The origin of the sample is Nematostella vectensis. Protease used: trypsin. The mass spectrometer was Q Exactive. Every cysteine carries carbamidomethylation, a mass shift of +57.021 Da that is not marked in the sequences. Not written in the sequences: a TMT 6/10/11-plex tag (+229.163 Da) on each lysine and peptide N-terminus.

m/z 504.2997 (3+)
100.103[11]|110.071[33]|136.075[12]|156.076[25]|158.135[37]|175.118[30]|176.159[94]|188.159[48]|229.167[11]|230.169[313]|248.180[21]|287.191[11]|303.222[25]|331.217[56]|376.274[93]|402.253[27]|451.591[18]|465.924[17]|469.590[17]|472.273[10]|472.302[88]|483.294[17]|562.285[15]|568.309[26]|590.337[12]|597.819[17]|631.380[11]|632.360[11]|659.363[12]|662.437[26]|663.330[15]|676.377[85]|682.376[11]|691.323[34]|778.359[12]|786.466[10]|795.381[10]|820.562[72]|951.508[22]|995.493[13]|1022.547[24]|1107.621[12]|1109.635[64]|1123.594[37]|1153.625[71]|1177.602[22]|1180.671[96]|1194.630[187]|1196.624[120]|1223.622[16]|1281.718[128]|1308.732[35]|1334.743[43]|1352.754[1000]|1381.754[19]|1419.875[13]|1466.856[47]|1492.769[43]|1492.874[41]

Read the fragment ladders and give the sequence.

Precursor (3+) at m/z 504.2997: neutral mass 1509.877 Da.

y-ion ladder, read starting at the C-terminus, from H2O plus a proton (19.018):
y1 376.274: +357.256 = K(+229.16)
y3 820.562: +444.288 = possibly K(+229.16) + S
y5 1109.635: +289.073 = possibly C(+57.02) + E
y6 1180.671: +71.036 = A
Interval from the last y ion to the full peptide (MH+): 330.21 = T with the terminal +229.16

The b series goes from the N-terminus, and its starting value is a proton (1.007):
b1 331.217: +330.210 = T with the terminal +229.16
b2 402.253: +71.036 = A
b3 562.285: +160.032 = C(+57.02)
b4 691.323: +129.038 = E
b5 778.359: +87.036 = S
Last b ion to whole peptide (MH+, less water): 714.51 = possibly K(+229.16) + K(+229.16)

The complement of y 376.274 lies 357.26 from b 778.359: K(+229.16)

The matching peptide is TACESKK; 1509.879 Da is its calculated mass.

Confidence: firm
Interpreted peaks: whole tag = 230.169; a1 = 303.222; b1 = 331.217; y1 = 376.274; b2 = 402.253; b3 = 562.285; b6^2+ = 568.309; a4 = 663.330; b4 = 691.323; b5 = 778.359; y3 = 820.562; y5 = 1109.635; y6 = 1180.671